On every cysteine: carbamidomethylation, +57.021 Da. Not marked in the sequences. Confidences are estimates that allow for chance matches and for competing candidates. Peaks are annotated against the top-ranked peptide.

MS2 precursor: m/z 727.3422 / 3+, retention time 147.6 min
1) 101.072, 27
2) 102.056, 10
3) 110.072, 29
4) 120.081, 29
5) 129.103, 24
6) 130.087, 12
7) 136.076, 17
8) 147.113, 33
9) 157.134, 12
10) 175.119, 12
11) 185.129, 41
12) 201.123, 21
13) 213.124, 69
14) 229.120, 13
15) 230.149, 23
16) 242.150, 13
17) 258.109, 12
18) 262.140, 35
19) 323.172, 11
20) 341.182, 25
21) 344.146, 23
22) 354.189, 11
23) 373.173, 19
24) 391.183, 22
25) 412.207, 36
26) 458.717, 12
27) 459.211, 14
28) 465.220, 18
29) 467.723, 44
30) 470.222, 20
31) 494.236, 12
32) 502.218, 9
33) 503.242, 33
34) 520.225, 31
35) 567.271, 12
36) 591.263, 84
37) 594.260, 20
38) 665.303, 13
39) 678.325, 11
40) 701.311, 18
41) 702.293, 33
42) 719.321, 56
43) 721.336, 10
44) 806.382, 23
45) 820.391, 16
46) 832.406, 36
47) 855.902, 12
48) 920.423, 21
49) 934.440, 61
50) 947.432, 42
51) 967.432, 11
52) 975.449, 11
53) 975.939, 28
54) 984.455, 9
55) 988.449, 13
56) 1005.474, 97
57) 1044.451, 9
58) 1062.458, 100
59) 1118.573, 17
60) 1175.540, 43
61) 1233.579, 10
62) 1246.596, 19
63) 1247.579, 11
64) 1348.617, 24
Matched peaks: y_1 +K 147.113 | y_2 +D 262.140 | y_3 +E 391.183 | y_4 +E 520.225 | y_5 +A 591.263 | y_6 +Q 719.321 | y_7 +L 832.406 | y_8 +D 947.432 | y_9 +D 1062.458 | y_10 +L 1175.540 | y_15++ 855.902 | y_16++ +E 920.423 | y_17++ +Q 984.455 | b_2 +[+27.9949]-AL 213.124 | b_3 +Q 341.182 | b_4 +E 470.222 | b_6 +AH 678.325 | b_7 +Q 806.382 | b_8 +Q 934.440 | b_8++ 467.723 | b_9 +A 1005.474 | b_9++ 503.242 | b_11 +LD 1233.579 | b_12 +D 1348.617 | y_1-H2O 129.103 | y_1-NH3 130.087 | y_3-H2O 373.173 | y_4-H2O 502.218 | y_6-H2O 701.311 | y_6-NH3 702.293 | y_9-H2O 1044.451 | y_17-H2O++ 975.449 | y_17-NH3++ 975.939 | b_3-H2O 323.172 | b_8-H2O++ 458.717 | b_8-NH3++ 459.211 | b_9-NH3 988.449 | b_9-H2O++ 494.236 | a_2 185.129 | p-H2O+++ 721.336 | internal LD-CO 201.123 | internal LD 229.120 | internal LQ 242.150 | internal QE 258.109 | internal LDD 344.146 | internal AHQQ 465.220 | imm Q 101.072 | imm E 102.056 | imm H 110.072
Hits:
1. [+27.9949]-ALQEAHQQALDDLQAEEDK, 0.60
Measured neutral mass: 2179.005 Da

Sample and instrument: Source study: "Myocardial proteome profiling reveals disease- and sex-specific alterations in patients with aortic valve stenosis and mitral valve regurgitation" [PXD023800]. The sample was taken from Homo sapiens. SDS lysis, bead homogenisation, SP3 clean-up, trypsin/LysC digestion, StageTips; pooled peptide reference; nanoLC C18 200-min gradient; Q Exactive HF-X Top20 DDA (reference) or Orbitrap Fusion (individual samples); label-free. The digest was prepared with trypsin. Note that fragmentation was by HCD.